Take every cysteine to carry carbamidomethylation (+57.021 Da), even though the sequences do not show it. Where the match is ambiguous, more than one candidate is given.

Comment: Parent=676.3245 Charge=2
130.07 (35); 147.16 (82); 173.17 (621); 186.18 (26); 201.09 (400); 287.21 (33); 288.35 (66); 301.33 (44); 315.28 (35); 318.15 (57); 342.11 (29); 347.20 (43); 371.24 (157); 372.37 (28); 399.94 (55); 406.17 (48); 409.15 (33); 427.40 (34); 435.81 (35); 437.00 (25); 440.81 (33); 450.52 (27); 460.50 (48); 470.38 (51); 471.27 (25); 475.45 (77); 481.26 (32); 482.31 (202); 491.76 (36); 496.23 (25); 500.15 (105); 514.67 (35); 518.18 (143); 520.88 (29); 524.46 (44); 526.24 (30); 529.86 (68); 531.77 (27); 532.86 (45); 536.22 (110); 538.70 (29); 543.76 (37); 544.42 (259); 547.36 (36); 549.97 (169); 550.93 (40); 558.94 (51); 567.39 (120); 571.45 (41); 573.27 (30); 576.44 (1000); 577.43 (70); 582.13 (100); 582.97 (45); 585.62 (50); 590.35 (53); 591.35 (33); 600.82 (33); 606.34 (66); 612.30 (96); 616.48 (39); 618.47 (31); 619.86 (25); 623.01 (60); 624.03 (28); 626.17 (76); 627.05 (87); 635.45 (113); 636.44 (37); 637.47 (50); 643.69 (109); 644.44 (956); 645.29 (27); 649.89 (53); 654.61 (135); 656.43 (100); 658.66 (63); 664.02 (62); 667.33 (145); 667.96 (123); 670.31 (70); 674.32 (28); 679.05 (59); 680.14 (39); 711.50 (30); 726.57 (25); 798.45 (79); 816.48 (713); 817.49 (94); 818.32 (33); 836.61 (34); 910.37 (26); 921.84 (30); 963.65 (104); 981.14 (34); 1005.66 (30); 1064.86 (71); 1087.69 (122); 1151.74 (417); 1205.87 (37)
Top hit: TVSTM[Oxidation]PEDKAEK, 0.99
PTMs: oxidation on M5
Cleavages seen: 8 of 11
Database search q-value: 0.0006
Measured neutral mass: 1350.634 Da
Ions assigned: y1 (147.16), y3 (347.20), y4 (475.45), y5 (590.35), y7 (816.48), y8 (963.65), y8(2+) (482.31), y10 (1151.74), y10(2+) (576.44), b2 (201.09), b3 (288.35), b5 (536.22), b9 (1005.66), y7-H2O (798.45), y10-H2O(2+) (567.39), b4-H2O (371.24), b5-H2O (518.18), a2 (173.17), precursor-H2O(2+) (667.33), b4-H2O+i (372.37), y7+i (817.49)

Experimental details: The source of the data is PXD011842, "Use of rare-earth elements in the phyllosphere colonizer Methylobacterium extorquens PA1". Origin (species): Methylorubrum extorquens PA1. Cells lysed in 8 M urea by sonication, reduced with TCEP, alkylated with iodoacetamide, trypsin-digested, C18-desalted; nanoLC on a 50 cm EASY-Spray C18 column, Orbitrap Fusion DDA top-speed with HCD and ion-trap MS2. Sample conditions: strain: PA1; material: bacterial cells. The proteins had been digested by trypsin. The peptide ions were fragmented by HCD; the mass spectrometer was Orbitrap Fusion. Expect fragment mass errors of up to 0.5 m/z.